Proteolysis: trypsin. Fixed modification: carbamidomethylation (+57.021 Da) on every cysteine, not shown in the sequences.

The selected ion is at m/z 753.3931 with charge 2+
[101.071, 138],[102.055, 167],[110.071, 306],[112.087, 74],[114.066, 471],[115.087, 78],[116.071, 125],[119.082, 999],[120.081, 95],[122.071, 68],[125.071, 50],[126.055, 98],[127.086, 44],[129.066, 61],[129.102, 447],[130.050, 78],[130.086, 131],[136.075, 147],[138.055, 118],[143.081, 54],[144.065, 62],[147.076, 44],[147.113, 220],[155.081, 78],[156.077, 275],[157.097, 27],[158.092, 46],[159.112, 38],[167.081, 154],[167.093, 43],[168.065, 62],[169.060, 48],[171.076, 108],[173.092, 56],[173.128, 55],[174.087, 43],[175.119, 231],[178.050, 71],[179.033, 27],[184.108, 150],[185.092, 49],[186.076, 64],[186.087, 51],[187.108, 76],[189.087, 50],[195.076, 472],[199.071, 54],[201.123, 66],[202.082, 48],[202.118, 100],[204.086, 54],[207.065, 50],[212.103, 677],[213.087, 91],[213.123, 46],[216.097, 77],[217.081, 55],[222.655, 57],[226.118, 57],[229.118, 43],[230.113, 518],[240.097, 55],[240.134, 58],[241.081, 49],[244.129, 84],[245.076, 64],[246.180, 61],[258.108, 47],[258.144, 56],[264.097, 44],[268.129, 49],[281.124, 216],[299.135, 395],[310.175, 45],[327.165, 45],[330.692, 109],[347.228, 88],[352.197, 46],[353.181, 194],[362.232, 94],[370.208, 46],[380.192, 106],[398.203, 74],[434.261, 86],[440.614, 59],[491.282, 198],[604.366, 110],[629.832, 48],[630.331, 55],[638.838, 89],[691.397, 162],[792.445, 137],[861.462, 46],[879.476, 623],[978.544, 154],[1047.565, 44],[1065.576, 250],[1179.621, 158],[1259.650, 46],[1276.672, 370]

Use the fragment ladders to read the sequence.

The 2+ precursor ion, m/z 753.3931, has neutral mass 1504.772 Da.

y series from the C-terminal end, starting value H2O + H+ (19.018):
y1 147.113: +128.095 = K
y2 246.180: +99.067 = V
y3 347.228: +101.048 = T
y4 434.261: +87.033 = S
y5 491.282: +57.021 = G
y6 604.366: +113.084 = L/I
y7 691.397: +87.031 = S
y8 792.445: +101.048 = T
y9 879.476: +87.031 = S
y10 978.544: +99.068 = V
y11 1065.576: +87.032 = S
y12 1179.621: +114.045 = N
y13 1276.672: +97.051 = P
Gap between the last y ion and the whole peptide (MH+): 229.11 = a gap that could be Q + T

b ions read from the N-terminal end; the starting point is a proton (1.007):
b2 230.113: +229.106 = a gap that could be Q + T
b3 327.165: +97.052 = P

The steps fix {229.106}PNSVSTSLGSTVK, where a mass stands for residues that they leave open. Any L could be I.

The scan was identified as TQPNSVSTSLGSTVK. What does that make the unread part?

The gap of 229.106 is TQ, calculated 229.106.
Total: 1504.773 Da calculated, 1504.772 Da from the precursor.

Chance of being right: 0.99
Fragment matches:
imm Q	101.071
y1-H2O	129.102
y1-NH3	130.086
y1	147.113
a2	202.118
b2-H2O	212.103
b2-NH3	213.087
b2	230.113
SLG-H2O internal	240.134
y2	246.180
SLG internal	258.144
PNS-H2O internal	281.124
PNS internal	299.135
b3	327.165
y3	347.228
PNSV internal	398.203
y4	434.261
y5	491.282
y6	604.366
y13-H2O^2	629.832
y13-NH3^2	630.331
y13^2	638.838
y7	691.397
y8	792.445
y9-H2O	861.462
y9	879.476
y10	978.544
y11-H2O	1047.565
y11	1065.576
y12	1179.621
y13-NH3	1259.650
y13	1276.672